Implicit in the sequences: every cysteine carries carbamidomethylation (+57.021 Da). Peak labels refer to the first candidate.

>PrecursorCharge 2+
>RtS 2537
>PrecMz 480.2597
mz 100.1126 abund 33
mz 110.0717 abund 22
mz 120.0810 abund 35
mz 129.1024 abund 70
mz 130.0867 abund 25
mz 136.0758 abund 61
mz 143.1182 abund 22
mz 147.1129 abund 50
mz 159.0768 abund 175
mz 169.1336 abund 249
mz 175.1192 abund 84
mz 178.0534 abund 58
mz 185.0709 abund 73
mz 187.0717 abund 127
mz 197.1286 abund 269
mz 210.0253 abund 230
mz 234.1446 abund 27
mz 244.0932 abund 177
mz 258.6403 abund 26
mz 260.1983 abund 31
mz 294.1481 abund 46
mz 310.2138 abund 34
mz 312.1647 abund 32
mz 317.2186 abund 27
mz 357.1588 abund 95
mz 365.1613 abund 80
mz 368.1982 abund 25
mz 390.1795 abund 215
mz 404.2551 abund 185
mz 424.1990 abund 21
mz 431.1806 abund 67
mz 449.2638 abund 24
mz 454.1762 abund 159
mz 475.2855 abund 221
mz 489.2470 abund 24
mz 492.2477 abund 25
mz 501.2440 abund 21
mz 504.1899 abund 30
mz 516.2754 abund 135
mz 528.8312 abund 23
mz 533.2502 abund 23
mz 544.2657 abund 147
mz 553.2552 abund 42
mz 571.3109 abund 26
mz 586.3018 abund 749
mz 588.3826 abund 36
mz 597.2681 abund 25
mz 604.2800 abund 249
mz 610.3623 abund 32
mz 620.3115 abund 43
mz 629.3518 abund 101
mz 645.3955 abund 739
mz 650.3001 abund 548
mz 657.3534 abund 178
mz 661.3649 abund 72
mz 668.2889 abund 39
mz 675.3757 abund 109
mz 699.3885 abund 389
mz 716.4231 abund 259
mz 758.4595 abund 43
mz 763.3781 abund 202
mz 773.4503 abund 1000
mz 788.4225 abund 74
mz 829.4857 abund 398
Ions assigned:
- y1 +K, 147.1129
- y2 +L, 260.1983
- y3 +G, 317.2186
- y4 +S, 404.2551
- y5 +A, 475.2855
- y6 +L, 588.3826
- y7 +G, 645.3955
- y8 +A, 716.4231
- y9 +G, 773.4503
- b2 +DA, 187.0717
- b3 +G, 244.0932
- y1-H2O, 129.1024
- y1-NH3, 130.0867
- a2, 159.0768
Suggested sequence: DAGAGLASGLK, high, 99%
Monoisotopic mass: 958.5084 Da
Error: -3.7 ppm
Backbone bonds with an ion: 9 of 10
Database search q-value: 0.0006
Protein match: J domain-containing protein (CHLRE_06g260350v5, A0A2K3DMQ4)
Organism: Chlamydomonas reinhardtii
Precursor neutral mass: 958.505 Da

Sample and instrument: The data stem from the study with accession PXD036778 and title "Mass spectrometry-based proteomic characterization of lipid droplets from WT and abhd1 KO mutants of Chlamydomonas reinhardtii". The sample was taken from Chlamydomonas reinhardtii. The sample: material: isolated lipid droplets; treatment: nitrogen starvation; genotype: abhd1-2 knockout. Digestion was done with trypsin. The data come from Q Exactive HF.